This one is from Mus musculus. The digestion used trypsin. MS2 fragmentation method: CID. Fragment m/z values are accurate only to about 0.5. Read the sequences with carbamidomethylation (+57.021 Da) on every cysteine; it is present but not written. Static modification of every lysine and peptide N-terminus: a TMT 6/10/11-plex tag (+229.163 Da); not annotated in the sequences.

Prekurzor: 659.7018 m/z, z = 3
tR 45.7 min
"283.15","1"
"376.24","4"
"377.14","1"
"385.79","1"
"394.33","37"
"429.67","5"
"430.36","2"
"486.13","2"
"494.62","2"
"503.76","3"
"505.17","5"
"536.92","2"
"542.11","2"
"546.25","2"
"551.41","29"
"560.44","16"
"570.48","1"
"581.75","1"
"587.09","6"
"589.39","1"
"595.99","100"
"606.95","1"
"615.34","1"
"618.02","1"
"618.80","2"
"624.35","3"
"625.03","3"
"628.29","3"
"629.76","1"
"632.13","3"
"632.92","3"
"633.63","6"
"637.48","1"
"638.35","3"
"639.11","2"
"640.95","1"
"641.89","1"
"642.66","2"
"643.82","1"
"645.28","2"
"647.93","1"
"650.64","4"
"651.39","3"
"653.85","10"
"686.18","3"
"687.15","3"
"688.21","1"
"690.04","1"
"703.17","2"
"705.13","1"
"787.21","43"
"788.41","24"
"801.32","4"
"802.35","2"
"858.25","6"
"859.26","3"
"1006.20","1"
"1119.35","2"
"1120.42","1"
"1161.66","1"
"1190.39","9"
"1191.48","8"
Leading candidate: ADTTSTVTLAPGQEK
Match confidence: very strong, 99%
Modified residues: only the fixed ones | Calculated mass: 1976.0832 Da | Cleavages seen: 5 of 14 | Source protein: Histone-lysine N-methyltransferase EHMT1 (Ehmt1, Q5DW34) | Position in protein: 645-659
What each peak is:
595.99  b10 2+
787.21  y5
394.33  y5 2+
551.41  b9-H2O 2+
788.41  y5 isotope
560.44  b9 2+
653.85  precursor-H2O 3+
1190.39  b10
1191.48  b10 isotope
858.25  y6
505.17  y2
429.67  y6 2+
801.32  b14 2+
376.24  y1
687.15  b5-H2O
503.76  b8 2+
859.26  y6 isotope
494.62  b8-H2O 2+
1119.35  b9
1120.42  b9 isotope
377.14  y1 isotope
688.21  b5-H2O isotope